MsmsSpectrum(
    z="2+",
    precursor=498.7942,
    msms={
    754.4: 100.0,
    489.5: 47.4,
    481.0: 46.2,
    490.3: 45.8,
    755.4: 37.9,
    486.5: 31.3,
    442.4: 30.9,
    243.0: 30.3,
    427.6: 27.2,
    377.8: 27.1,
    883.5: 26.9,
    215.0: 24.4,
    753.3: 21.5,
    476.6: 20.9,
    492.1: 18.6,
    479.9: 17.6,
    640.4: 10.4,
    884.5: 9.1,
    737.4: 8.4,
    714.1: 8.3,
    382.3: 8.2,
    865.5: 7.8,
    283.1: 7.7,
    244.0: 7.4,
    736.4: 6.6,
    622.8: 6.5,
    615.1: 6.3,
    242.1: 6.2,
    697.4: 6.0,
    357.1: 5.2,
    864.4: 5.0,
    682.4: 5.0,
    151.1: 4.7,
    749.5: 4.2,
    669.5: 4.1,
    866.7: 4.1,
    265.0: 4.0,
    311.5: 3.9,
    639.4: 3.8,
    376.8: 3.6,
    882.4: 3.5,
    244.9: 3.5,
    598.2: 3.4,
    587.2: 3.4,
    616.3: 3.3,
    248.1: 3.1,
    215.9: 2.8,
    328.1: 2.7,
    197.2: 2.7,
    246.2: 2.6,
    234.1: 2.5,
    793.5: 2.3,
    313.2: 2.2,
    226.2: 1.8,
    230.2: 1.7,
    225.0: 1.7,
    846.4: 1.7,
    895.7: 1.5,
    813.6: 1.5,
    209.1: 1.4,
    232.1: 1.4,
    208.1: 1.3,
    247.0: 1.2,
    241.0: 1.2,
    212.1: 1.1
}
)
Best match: IENEEVK(+4.03)K(+4.03) (almost certain, 99%)
Modified residues: a SILAC label on K7 and a SILAC label on K8
Molecular formula: C42H65[2H]8N11O16
Theoretical neutral mass: 995.5739 Da
Mass error: -0.0 ppm
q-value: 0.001
Measured neutral mass: 995.574 Da
Ion assignments:
151.1,y_1
215.0,a_2
243.0,b_2
283.1,y_2
357.1,b_3
377.8,y_6^2
382.3,y_3
442.4,y_7^2
489.5,prec-H2O^2
587.2,a_5
598.2,b_5-NH3
615.1,b_5
616.3,b_5 iso1
640.4,y_5
697.4,b_6-NH3
714.1,b_6
736.4,y_6-H2O
737.4,y_6-NH3
754.4,y_6
755.4,y_6 iso1
846.4,b_7
865.5,y_7-H2O
866.7,y_7-H2O iso1
883.5,y_7
884.5,y_7 iso1

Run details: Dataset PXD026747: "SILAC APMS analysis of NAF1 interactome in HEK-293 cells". Sample origin: Homo sapiens. Sample details: strain: Flp-In T-REx 293; material: cells; time: 3 h induction. Digest: trypsin. Spectra from LTQ Orbitrap Elite. MS2 resolution: low (0.5 m/z tolerance).